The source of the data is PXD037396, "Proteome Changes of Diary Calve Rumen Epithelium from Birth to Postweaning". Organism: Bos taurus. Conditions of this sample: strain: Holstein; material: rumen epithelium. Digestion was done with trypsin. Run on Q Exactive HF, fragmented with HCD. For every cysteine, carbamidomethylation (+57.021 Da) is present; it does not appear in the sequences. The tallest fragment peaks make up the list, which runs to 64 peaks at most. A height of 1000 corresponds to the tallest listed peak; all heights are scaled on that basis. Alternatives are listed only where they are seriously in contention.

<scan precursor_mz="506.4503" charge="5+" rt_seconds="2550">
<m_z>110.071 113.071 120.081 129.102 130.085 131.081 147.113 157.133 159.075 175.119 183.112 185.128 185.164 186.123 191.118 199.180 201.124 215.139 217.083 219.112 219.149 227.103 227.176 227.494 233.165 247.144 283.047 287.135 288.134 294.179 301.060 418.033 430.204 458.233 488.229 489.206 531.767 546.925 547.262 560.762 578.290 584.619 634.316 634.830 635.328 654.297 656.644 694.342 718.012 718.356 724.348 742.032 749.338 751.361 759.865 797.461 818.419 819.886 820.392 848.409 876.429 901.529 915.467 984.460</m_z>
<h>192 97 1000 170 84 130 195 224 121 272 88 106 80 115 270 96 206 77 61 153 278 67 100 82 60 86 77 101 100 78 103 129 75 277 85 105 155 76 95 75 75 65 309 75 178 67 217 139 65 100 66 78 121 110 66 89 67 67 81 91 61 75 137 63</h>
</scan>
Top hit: GTFAALSELHCDKLHVDPENFK, 0.99
Modified residues: only the fixed ones
Elemental formula: C112H170N30O35S
Theoretical neutral mass: 2527.2166 Da
Precursor error: -0.6 ppm
Cleavages seen: 12 of 21
From protein: Hemoglobin subunit beta (HBB, P02070)
Protein's organism: Bos taurus
Identified fragments: 120.081 (imm(F)) | 634.316 (y5) | 656.644 (y16+++) | 147.113 (y1) | 110.071 (imm(H)) | 129.102 (y1-H2O) | 694.342 (y17+++) | 131.081 (a2) | 749.338 (y6) | 159.075 (b2) | 751.361 (y12++) | 288.134 (b3-H2O) | 547.262 (y13+++ 13C) | 848.409 (y7) | 130.085 (y1-NH3) | 820.392 (y13++ 13C) | 294.179 (y2) | 546.925 (y13+++) | 430.204 (b5-H2O) | 819.886 (y13++) | 584.619 (y14+++) | 718.012 (y18+++) | 984.460 (y16++) | 876.429 (y14++)